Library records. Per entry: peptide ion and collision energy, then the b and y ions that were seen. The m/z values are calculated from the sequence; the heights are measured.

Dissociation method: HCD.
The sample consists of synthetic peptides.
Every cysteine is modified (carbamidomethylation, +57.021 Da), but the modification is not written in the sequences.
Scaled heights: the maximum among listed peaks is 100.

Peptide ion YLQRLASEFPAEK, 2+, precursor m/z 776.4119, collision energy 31
147.113 29 y1
276.155 33 y2
277.155 5 b2
347.193 10 y3
444.245 100 y4
481.259 5 b8++
554.793 5 b9++
561.314 10 b4
591.314 29 y5
603.319 5 b10++
638.838 5 b11++
745.436 14 b6
807.388 10 y7
832.468 5 b7
961.510 71 b8
1108.579 90 b9
1276.668 24 b11
1405.711 24 b12

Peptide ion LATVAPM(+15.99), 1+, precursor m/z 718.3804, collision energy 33
166.053 8 y1
185.128 2 b2
263.106 100 y2
286.176 4 b3
334.143 19 y3
385.245 3 b4
456.282 3 b5

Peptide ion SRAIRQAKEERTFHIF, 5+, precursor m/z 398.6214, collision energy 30
166.086 77 y1
244.140 5 b2
279.170 10 y2
292.685 16 b5++
315.178 5 b3
347.537 2 b9+++
356.714 16 b6++
392.233 15 b7++
410.727 6 y6++
428.262 6 b4
442.585 9 b11+++
456.280 9 b8++
475.248 3 y7++
476.267 27 b12+++
520.802 12 b9++
525.290 60 b13+++
539.769 5 y8++
570.976 100 b14+++
584.363 2 b5
585.323 3 b10++
787.432 6 b13++

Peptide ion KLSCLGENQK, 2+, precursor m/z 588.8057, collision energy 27
147.113 14 y1
242.186 22 b2
275.171 5 y2
329.218 5 b3
389.214 14 y3
451.724 4 b8++
468.216 1 y8++
489.249 4 b4
515.753 3 b9++
518.257 3 y4
524.758 3 y9++
575.278 28 y5
602.333 15 b5
659.354 3 b6
688.362 14 y6
788.397 17 b7
848.393 15 y7
902.440 13 b8
935.425 100 y8
1030.499 17 b9
1048.509 52 y9

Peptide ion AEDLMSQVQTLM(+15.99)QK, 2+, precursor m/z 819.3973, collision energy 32
147.113 7 y1
201.087 18 b2
275.171 7 y2
316.114 100 b3
422.207 32 y3
429.198 22 b4
535.291 14 y4
560.238 6 b5
636.339 23 y5
647.271 3 b6
764.397 21 y6
775.329 3 b7
863.466 22 y7
874.398 4 b8
991.524 10 y8
1078.556 43 y9
1209.597 22 y10
1322.681 2 y11
1437.708 3 y12

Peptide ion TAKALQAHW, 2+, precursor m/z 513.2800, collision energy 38
173.092 23 b2
205.097 15 y1
301.187 7 b3
307.187 2 b6++
342.156 100 y2
372.224 28 b4
411.235 3 b8++
413.193 30 y3
427.238 29 y7++
462.756 7 y8++
485.308 6 b5
541.252 15 y4
613.367 7 b6
654.336 42 y5
684.404 14 b7
725.373 76 y6
821.463 4 b8
853.468 27 y7
924.505 3 y8

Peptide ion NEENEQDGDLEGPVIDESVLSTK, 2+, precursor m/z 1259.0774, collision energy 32
147.113 11 y1
244.093 39 b2
248.160 12 y2
335.193 41 y3
373.135 34 b3
448.277 31 y4
487.178 20 b4
547.345 15 y5
616.221 26 b5
634.377 19 y6
763.420 20 y7
878.447 43 y8
991.531 30 y9
1031.355 8 b9
1144.439 6 b10
1187.652 34 y11
1244.673 100 y12
1373.716 27 y13
1486.800 23 y14
1601.827 7 y15
1658.848 13 y16
1773.875 14 y17

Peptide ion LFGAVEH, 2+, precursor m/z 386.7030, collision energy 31
156.077 100 y1
261.160 6 b2
285.119 33 y2
318.181 2 b3
384.188 12 y3
455.225 9 y4
512.246 47 y5
659.315 17 y6

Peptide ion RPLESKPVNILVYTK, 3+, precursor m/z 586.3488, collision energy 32
147.113 33 y1
248.160 36 y2
254.161 3 b2
367.245 8 b3
404.737 22 b7++
411.224 36 y3
454.272 25 b8++
496.288 33 b4
510.292 19 y4
511.293 14 b9++
523.816 44 y9++
567.835 33 b10++
583.320 39 b5
623.376 39 y5
624.377 31 b11++
673.911 25 b12++
711.415 100 b6
736.460 19 y6
755.443 8 b13++
800.969 6 y14++
805.967 3 b14++
850.503 58 y7
907.536 8 b8
949.572 22 y8
1021.579 3 b9
1046.625 33 y9

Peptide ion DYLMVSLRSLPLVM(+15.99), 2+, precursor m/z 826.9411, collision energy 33
166.053 100 y1
265.122 53 y2
279.098 52 b2
378.206 9 y3
392.182 35 b3
475.258 68 y4
523.222 9 b4
1031.592 22 y9
1065.540 12 b9
1130.660 14 y10
1178.624 51 b10
1261.701 13 y11
1388.761 25 b12
1487.829 13 b13

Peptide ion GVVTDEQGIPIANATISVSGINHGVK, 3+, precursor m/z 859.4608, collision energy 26
147.113 2 y1
157.097 9 b2
256.166 16 b3
303.203 3 y3
357.213 9 b4
440.262 2 y4
472.240 4 b5
499.275 2 y10++
554.305 4 y5
555.817 1 y11++
601.283 5 b6
606.341 2 y12++
667.389 1 y6
698.881 2 y14++
724.410 7 y7
729.341 3 b7
734.399 6 y15++
786.363 4 b8
811.442 16 y8
839.468 100 y17++
896.010 6 y18++
899.447 11 b9
910.510 5 y9
924.521 25 y19++
988.550 8 y20++
997.543 21 y10
1053.071 4 y21++
1110.585 10 y22++
1161.108 7 y23++
1211.674 8 y12
1282.711 2 y13
1396.754 3 y14
1467.791 3 y15
1677.928 7 y17

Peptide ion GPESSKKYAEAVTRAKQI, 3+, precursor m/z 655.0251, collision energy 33
132.102 13 y1
155.081 56 b2
260.160 19 y2
284.124 30 b3
371.156 8 b4
408.259 9 y7++
474.743 17 b9++
539.264 13 b10++
543.817 11 y10++
624.317 9 b12++
689.396 14 y12++
714.378 14 b7
716.441 44 y6
753.444 13 y13++
796.960 20 y14++
815.510 28 y7
840.476 46 y15++
852.457 100 b16++
886.547 36 y8
904.997 23 y16++
916.487 19 b17++
948.479 13 b9
1015.589 17 y9
1086.627 16 y10
1249.690 17 y11

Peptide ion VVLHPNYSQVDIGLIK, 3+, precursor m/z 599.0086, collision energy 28
147.113 34 y1
199.144 31 b2
260.197 21 y2
330.695 2 b6++
373.281 5 y3
379.245 7 y7++
412.227 16 b7++
430.302 31 y4
449.287 20 b4
455.743 18 b8++
519.772 14 b9++
543.386 38 y5
626.820 5 b11++
658.413 100 y6
660.383 20 b6
673.869 11 y12++
711.872 4 b13++
742.399 13 y13++
757.482 83 y7
798.941 24 y14++
823.446 32 b7
848.475 13 y15++
885.540 30 y8
910.478 21 b8
972.572 9 y9
1038.537 36 b9
1252.632 3 b11
1346.731 15 y12

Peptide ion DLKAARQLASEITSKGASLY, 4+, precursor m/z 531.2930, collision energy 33
182.081 100 y1
229.118 4 b2
295.165 4 y2
392.227 1 b7++
428.250 4 b4
448.769 3 b8++
466.596 2 b13+++
484.288 5 b9++
499.287 1 b5
527.804 4 b10++
557.313 2 b16+++
580.992 3 b17+++
592.325 25 b11++
610.002 3 b18+++
647.697 1 b19+++
648.867 8 b12++
699.391 7 b13++
725.383 5 y7
742.907 4 b14++
806.954 1 b15++
826.430 4 y8
870.984 1 b17++
914.500 2 b18++
967.568 2 b9
1183.643 2 b11